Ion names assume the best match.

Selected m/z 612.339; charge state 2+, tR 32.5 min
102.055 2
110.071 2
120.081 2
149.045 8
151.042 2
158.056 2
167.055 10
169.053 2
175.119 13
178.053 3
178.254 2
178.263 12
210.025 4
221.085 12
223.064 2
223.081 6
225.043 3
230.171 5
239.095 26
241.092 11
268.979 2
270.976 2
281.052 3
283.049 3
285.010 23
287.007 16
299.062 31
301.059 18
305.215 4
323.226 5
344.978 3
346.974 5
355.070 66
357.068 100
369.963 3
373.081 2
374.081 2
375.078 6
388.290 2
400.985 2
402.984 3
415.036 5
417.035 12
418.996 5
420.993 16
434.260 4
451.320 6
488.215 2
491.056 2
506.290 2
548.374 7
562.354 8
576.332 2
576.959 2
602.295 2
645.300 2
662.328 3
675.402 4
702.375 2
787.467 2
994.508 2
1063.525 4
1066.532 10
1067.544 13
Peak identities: 175.12: y1 | 662.33: y6 | 562.35: b3 | 787.47: b6 | 645.30: y6-NH3 | 120.08: immonium F | 305.22: whole tag
First choice: [+304.2071]-SVAPGAFDR
Est. probability: 0.90
Mods: a TMTpro tag on the N-terminus | Molecular formula: C48[13C]7H87N13[15N]2O16 | Theoretical neutral mass: 1222.6631 Da | Cleavages seen: 3 of 8 | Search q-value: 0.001 | Precursor neutral mass: 1222.663 Da | Stretches of unproven order: S1-A3, P4-A6, F7-D8

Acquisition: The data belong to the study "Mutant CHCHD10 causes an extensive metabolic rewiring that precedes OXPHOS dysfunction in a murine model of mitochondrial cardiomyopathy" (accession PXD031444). Taxon: Mus musculus. Recorded for this sample: material: heart. Peptides were produced with trypsin as the protease. Instrument: Orbitrap Fusion Lumos; fragmentation: HCD.